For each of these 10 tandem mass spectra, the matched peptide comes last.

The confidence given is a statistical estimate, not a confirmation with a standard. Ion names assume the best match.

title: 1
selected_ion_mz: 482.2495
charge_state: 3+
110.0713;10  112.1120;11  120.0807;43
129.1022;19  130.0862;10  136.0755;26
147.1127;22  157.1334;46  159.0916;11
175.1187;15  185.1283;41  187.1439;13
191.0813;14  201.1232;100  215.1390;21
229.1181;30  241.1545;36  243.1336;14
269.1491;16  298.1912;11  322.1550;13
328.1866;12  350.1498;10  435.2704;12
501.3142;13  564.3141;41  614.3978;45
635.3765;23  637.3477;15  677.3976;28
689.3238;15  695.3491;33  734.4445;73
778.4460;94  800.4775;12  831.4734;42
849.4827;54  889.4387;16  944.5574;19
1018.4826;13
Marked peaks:
147.1127	y1 +K
689.3238	y5
889.4387	y7 +SL
1018.4826	y8 +E
243.1336	b2 +IE
129.1022	y1-H2O
130.0862	y1-NH3
215.1390	a2
110.0713	imm(H)
120.0807	imm(F)
Possible peptides:
- IEALESLFEEHK [0.90]
Precursor error: +1.5 ppm
Intensity explained: 17%
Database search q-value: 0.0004
Neutral mass: 1443.727 Da

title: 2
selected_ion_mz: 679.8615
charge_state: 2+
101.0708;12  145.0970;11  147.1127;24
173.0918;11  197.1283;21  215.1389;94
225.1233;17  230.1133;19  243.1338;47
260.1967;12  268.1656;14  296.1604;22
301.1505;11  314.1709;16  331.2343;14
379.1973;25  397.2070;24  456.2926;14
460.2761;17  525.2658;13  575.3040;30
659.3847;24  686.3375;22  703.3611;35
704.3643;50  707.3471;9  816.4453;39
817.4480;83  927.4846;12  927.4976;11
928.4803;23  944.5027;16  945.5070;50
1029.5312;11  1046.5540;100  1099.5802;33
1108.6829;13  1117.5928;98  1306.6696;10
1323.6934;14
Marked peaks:
147.1127	y1 +K
260.1967	y2 +L
331.2343	y3 +A
460.2761	y4 +E
575.3040	y5 +D
703.3611	y6 +Q
816.4453	y7 +I
944.5027	y8 +Q
243.1338	b2 +EL
314.1709	b3 +A
686.3375	y6-NH3
927.4846	y8-NH3
225.1233	b2-H2O
296.1604	b3-H2O
397.2070	b4-H2O
525.2658	b5-H2O
215.1389	a2
145.0970	int(AT-CO)
173.0918	int(AT)
230.1133	int(TQ)
301.1505	int(ATQ)
101.0708	imm(Q)
Possible peptides:
- ELATQIQDEALK [0.99]
Precursor error: -0.3 ppm
Intensity explained: 46%
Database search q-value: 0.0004
Neutral mass: 1357.708 Da

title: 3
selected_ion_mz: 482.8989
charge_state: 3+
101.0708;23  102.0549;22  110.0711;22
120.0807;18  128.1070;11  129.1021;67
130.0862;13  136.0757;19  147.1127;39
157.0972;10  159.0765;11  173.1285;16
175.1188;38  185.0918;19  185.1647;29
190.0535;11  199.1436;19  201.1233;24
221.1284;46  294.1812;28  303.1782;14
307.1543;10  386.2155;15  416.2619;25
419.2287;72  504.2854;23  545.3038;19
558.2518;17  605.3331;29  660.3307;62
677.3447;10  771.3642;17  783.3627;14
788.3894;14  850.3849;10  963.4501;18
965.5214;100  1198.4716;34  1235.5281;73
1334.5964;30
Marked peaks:
175.1188	y1 +R
303.1782	y2 +Q
416.2619	y3 +L
545.3038	y4 +E
660.3307	y5 +D
788.3894	y6 +Q
558.2518	b5
771.3642	y6-NH3
101.0708	imm(Q)
102.0549	imm(E)
Possible peptides:
- KEGQDTQDELQR [0.99]
Precursor error: +0.2 ppm
Intensity explained: 23%
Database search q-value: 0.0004
Neutral mass: 1445.675 Da

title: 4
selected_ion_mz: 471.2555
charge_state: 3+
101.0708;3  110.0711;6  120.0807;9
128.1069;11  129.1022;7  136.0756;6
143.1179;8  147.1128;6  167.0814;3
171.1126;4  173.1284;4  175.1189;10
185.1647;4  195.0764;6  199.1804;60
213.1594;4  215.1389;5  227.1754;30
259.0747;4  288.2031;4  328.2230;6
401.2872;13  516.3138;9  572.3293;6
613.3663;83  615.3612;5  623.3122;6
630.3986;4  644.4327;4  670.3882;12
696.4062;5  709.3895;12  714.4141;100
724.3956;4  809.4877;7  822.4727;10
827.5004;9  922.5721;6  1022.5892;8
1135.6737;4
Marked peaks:
175.1189	y1 +R
288.2031	y2 +L
572.3293	y4 +FH
709.3895	y5 +H
822.4727	y6 +L
1022.5892	y8 +TV
1135.6737	y9 +I
259.0747	b2-H2O
110.0711	imm(H)
120.0807	imm(F)
Possible peptides:
- EM(+15.99)ITVLHFHLR [0.90]
Precursor error: +0.3 ppm
Intensity explained: 15%
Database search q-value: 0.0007
Neutral mass: 1410.745 Da

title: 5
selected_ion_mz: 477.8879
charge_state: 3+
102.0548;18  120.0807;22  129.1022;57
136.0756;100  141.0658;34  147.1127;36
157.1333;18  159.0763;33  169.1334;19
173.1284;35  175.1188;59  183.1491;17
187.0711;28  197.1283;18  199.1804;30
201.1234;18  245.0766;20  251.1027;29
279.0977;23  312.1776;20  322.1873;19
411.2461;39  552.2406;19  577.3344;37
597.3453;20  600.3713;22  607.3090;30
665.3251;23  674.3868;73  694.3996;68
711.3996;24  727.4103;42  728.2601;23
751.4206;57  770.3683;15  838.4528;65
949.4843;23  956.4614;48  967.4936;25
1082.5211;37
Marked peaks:
175.1188	y1 +R
312.1776	y2 +H
411.2461	y3 +V
597.3453	y5 +SV
694.3996	y6 +P
751.4206	y7 +G
838.4528	y8 +S
967.4936	y9 +E
1082.5211	y10 +D
187.0711	b2 +AD
949.4843	y9-H2O
159.0763	a2
245.0766	int(DE)
251.1027	int(DY-CO)
279.0977	int(DY)
102.0548	imm(E)
136.0756	imm(Y)
Possible peptides:
- ADYDESGPSVVHR [0.99]
Precursor error: -0.5 ppm
Intensity explained: 50%
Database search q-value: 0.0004
Neutral mass: 1430.642 Da

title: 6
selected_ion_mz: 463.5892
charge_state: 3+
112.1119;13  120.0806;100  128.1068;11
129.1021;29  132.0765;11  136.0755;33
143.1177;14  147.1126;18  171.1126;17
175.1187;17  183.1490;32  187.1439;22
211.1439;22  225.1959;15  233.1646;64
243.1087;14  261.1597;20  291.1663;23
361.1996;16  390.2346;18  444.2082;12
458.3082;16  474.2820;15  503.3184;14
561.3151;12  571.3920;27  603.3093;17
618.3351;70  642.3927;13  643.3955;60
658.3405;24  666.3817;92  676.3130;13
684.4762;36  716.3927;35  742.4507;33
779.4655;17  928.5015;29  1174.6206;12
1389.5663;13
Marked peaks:
175.1187	y1 +R
361.1996	y2 +W
474.2820	y3 +L
561.3151	y4 +S
618.3351	y5 +G
1174.6206	y10
658.3405	b6
187.1439	a2
Possible peptides:
- TIKEEGIGSLWR [0.99]
Precursor error: -0.1 ppm
Intensity explained: 18%
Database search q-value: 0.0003
Neutral mass: 1387.746 Da

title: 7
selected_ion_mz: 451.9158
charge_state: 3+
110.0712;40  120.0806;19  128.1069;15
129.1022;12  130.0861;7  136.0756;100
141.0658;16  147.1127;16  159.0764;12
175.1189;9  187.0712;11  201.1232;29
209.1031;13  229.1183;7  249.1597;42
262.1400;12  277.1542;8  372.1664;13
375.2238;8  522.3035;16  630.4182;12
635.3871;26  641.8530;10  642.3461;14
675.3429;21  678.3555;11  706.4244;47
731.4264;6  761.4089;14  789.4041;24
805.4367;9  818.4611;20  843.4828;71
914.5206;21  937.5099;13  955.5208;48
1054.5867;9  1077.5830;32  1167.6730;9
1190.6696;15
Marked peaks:
147.1127	y1 +K
262.1400	y2 +D
375.2238	y3 +L
731.4264	y7
818.4611	y8 +S
955.5208	y9 +H
1054.5867	y10 +V
1167.6730	y11 +L
641.8530	y12(2+) +D
187.0712	b2 +AD
129.1022	y1-H2O
130.0861	y1-NH3
937.5099	y9-H2O
159.0764	a2
110.0712	imm(H)
Possible peptides:
- ADLVHSAATLLDK [0.99]
Precursor error: -3.3 ppm
Intensity explained: 28%
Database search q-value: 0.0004
Neutral mass: 1352.726 Da

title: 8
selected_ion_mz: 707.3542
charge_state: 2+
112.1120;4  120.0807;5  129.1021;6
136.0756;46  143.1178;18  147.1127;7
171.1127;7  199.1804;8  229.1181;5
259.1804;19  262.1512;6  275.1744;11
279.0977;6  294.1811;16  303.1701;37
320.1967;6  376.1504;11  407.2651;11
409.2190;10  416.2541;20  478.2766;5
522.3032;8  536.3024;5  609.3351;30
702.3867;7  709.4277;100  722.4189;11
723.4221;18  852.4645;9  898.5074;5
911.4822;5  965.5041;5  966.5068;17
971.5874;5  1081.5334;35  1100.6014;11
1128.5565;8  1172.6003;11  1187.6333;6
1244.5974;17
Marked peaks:
262.1512	y2 +SR
409.2190	y3 +F
522.3032	y4 +L
609.3351	y5 +S
722.4189	y6 +L
965.5041	y8 +NE
171.1127	b2 +GL
143.1178	a2
120.0807	imm(F)
136.0756	imm(Y)
Possible peptides:
- GLYDNELSLFSR [0.99]
Precursor error: +0.2 ppm
Intensity explained: 25%
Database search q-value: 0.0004
Neutral mass: 1412.694 Da

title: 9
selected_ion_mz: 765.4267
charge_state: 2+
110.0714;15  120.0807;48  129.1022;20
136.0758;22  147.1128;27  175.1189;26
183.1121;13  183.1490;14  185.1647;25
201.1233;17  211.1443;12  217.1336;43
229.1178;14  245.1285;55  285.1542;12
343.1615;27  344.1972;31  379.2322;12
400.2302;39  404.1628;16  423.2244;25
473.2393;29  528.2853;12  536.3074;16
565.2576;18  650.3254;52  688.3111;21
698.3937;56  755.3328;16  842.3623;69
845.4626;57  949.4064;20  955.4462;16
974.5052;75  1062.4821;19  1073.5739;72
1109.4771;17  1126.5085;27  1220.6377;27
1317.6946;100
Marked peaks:
175.1189	y1 +R
400.2302	y4 +PGA
528.2853	y5 +Q
698.3937	y7 +GL
845.4626	y8 +F
974.5052	y9 +E
1073.5739	y10 +V
1220.6377	y11 +F
1317.6946	y12 +P
185.1647	a2
183.1490	int(LP-CO)
201.1233	int(VE-CO)
211.1443	int(LP)
217.1336	int(PF-CO)
229.1178	int(VE)
245.1285	int(PF)
344.1972	int(PFV)
473.2393	int(PFVE)
120.0807	imm(F)
Possible peptides:
- VLPFVEFGLQPGAR [0.99]
Precursor error: -0.9 ppm
Intensity explained: 61%
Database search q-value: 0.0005
Neutral mass: 1528.839 Da

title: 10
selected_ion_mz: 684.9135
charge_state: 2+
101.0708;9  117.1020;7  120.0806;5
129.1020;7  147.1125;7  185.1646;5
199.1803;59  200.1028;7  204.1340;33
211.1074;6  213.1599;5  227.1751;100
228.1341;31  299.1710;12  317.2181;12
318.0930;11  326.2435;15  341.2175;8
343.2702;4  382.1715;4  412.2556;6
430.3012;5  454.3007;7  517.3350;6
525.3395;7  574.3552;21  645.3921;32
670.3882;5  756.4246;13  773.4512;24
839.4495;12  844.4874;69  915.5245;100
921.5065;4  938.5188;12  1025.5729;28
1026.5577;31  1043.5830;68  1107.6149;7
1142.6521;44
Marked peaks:
147.1125	y1 +K
204.1340	y2 +G
317.2181	y3 +I
430.3012	y4 +L
517.3350	y5 +S
574.3552	y6 +G
645.3921	y7 +A
773.4512	y8 +Q
844.4874	y9 +A
915.5245	y10 +A
1043.5830	y11 +Q
1142.6521	y12 +V
227.1751	b2 +LL
326.2435	b3 +V
454.3007	b4 +Q
525.3395	b5 +A
129.1020	y1-H2O
756.4246	y8-NH3
1025.5729	y11-H2O
1026.5577	y11-NH3
921.5065	b10-H2O
199.1803	a2
185.1646	int(LV-CO)
200.1028	int(QA)
213.1599	int(LV)
228.1341	int(VQ)
299.1710	int(VQA)
341.2175	int(LVQ)
412.2556	int(LVQA)
101.0708	imm(Q)
Possible peptides:
- LLVQAAQAGSLIGK [0.99]
Precursor error: -0.9 ppm
Intensity explained: 91%
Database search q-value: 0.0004
Neutral mass: 1367.812 Da

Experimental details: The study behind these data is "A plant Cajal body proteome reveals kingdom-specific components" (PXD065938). organism=Nicotiana benthamiana. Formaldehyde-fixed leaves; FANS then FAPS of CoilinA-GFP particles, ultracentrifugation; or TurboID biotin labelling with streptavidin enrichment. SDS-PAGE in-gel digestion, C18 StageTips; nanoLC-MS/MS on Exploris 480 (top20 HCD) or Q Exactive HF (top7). The proteins underwent trypsin digestion. The peak lists were processed by MaxQuant, which moves fragments of known charge to their 1+ m/z.